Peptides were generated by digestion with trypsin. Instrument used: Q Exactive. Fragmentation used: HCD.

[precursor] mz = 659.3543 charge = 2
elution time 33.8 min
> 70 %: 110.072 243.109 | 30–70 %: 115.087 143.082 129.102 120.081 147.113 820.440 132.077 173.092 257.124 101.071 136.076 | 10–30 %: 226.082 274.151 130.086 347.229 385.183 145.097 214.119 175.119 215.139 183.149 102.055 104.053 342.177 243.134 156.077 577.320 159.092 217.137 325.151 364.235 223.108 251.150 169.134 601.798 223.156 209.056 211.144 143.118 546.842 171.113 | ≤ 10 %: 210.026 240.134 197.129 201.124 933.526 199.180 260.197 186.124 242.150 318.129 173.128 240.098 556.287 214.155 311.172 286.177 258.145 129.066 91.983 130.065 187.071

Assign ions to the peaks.
y1 147.113, y2 260.197, y3 347.229, y5 577.320, y8 820.440, y9 933.526, b1 143.082, b2 257.124, b3 385.183, y1-H2O 129.102, y1-NH3 130.086, b2-NH3 240.098, a1 115.087, int IGS-H2O 240.134, int IGS 258.145, int TES 318.129, imm Q 101.071, imm E 102.055

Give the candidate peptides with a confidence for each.
[+43.0058]-VNQIGSVTESIK 0.90

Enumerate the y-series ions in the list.
y1, y2, y3, y5, y8 and y9.